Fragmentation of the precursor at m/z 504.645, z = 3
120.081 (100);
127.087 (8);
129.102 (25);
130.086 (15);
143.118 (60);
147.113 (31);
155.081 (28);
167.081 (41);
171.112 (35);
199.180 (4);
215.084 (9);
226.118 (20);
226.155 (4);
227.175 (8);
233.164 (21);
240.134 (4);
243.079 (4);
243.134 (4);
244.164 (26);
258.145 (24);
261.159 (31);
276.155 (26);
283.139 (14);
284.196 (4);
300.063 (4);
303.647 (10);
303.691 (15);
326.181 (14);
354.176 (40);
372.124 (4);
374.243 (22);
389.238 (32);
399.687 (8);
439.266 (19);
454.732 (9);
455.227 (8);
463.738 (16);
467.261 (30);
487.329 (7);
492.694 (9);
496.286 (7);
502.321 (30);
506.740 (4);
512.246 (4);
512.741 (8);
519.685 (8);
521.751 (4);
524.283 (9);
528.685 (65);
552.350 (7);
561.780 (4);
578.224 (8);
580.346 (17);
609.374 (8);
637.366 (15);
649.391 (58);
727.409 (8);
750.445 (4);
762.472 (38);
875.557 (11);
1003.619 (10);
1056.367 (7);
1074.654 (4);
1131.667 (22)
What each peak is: 147.11 y1 +K, 276.16 y2 +E, 389.24 y3 +L, 502.32 y4 +L, 649.39 y5 +F, 762.47 y6 +L, 875.56 y7 +I, 1003.62 y9 +GA, 1074.65 y10 +A, 1131.67 y11 +G, 171.11 b2 +GL, 284.20 b3 +L, 637.37 b8, 750.45 b9 +I, 129.10 y1-H2O, 130.09 y1-NH3, 258.15 y2-H2O, 143.12 a2, 609.37 a8, 127.09 internal-PG-CO, 155.08 internal-PG, 199.18 internal-LL-CO, 226.12 internal-PGA, 227.18 internal-LL, 233.16 internal-LF-CO, 243.13 internal-LE, 261.16 internal-LF, 283.14 internal-PGAG, 354.18 internal-PGAGA, 374.24 internal-ILF, 467.26 internal-PGAGAI, 487.33 internal-ILFL, 120.08 Imm-F
Best match: GLLPGAGAILFLLEK, 99%
Mods: none
Formula: C73H122N16O18
Calculated monoisotopic mass: 1510.9123 Da
Bond coverage: 12 of 14
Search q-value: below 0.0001
Protein: TIGR01457 family HAD-type hydrolase (IGS65_001570, A0AAX1K330)
Precursor neutral mass: 1510.913 Da
Order not fixed by the main ion series: G1-L2, G7-A8

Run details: Taxon: Streptococcus mutans serotype C. Sample conditions: material: cytoplasmic membrane; medium: Terleckyj defined medium; genotype: wild type. Digestion enzyme: trypsin. Recorded on Q Exactive HF.